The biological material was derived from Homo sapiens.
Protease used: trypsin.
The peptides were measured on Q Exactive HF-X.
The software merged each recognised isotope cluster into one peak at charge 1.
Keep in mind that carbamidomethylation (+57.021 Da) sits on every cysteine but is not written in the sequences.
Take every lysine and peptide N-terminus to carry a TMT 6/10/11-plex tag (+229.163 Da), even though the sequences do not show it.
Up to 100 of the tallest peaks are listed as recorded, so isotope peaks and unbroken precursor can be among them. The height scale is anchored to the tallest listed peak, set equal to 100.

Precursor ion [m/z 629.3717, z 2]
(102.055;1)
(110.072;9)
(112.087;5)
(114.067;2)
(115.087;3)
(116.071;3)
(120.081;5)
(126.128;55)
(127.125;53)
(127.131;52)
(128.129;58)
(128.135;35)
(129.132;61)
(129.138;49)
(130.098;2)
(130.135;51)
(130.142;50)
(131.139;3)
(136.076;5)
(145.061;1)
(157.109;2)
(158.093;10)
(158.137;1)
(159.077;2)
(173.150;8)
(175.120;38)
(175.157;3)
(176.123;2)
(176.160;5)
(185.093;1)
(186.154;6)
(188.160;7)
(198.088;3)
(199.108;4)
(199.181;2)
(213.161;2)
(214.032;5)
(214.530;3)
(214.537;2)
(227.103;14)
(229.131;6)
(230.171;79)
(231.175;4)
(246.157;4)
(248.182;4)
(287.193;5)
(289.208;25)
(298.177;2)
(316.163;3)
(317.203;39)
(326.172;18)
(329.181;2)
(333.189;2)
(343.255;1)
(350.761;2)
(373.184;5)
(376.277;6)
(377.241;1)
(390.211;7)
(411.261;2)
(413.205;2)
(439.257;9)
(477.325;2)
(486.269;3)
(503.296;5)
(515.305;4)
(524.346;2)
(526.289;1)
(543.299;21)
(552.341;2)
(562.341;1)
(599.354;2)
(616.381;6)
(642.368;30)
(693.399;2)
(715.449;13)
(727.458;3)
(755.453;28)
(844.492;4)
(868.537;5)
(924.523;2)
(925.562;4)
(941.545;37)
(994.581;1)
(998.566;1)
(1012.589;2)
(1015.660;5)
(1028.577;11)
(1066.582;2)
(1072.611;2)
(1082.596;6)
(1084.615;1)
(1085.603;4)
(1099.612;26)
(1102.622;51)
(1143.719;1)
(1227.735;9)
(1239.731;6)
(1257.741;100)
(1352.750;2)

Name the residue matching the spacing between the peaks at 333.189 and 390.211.
For a gap of 57.022, the match is glycine (G), with residue mass 57.021.

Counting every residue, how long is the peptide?
10 residues long.

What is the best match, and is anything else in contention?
{"SPEVLLGSAR": "confident, 99%"}

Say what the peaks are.
ion	m/z
immonium E	102.055
immonium R-NH3	112.087
reporter	126.128
reporter	127.125
reporter	127.131
reporter	128.129
reporter	128.135
reporter	129.132
reporter	129.138
reporter	130.135
reporter	130.142
reporter	131.139
y1-H2O	157.109
y1-NH3	158.093
y1	175.120
y1 isotope	176.123
y2-NH3	229.131
intact tag	230.171
intact tag isotope	231.175
y2	246.157
a1	289.208
y3-NH3	316.163
b1	317.203
internal PEV	326.172
internal LGSA	329.181
y3	333.189
y4-NH3	373.184
y4	390.211
internal PEVL	439.257
y5-NH3	486.269
y5	503.296
a3	515.305
b3	543.299
internal PEVLL	552.341
y6-NH3	599.354
y6	616.381
b4	642.368
y7	715.449
a5	727.458
b5	755.453
y8	844.492
b6	868.537
y9-NH3	924.523
b7	925.562
y9	941.545
b8-H2O	994.581
b8	1012.589
p	1257.741

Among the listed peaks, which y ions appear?
y1, y2, y3, y4, y5, y6, y7, y8 and y9.